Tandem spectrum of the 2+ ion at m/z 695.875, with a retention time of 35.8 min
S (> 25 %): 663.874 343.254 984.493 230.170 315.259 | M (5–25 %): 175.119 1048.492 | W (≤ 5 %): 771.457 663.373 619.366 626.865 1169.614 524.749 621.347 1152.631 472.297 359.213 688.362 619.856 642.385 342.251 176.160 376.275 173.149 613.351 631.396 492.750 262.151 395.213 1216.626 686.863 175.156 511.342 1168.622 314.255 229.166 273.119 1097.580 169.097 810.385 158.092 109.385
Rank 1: (+229.16)-IPAMM(+15.99)QALDR, very likely
Molecular formula: C56[13C]4H104N15[15N]O17S2 | Monoisotopic mass: 1389.7311 Da | Backbone bonds with an ion: 4 of 9 | Protein match: FAD-binding protein (DQK91_10490, A0A6P1ZFW2) | Location: 349-358
Peaks accounted for: 158.092 -> y1-NH3, 175.119 -> y1, 230.170 -> cleaved tag, 273.119 -> y2-NH3, 315.259 -> a1, 343.254 -> b1, 492.750 -> y9-CH4SO(2+), 511.342 -> b3, 524.749 -> y9(2+), 642.385 -> b4, 663.874 -> precursor-CH4SO(2+), 686.863 -> precursor-H2O(2+), 984.493 -> y9-CH4SO, 1048.492 -> y9, 1152.631 -> b9-CH4SO, 1216.626 -> b9

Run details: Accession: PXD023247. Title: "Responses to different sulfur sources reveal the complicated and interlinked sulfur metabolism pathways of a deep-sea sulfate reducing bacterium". Taxon: Oceanidesulfovibrio marinus. Conditions of this sample: run type: fraction series; strain: CS1; material: cells. Digested with trypsin. Fragmentation: HCD; instrument: Q Exactive Plus.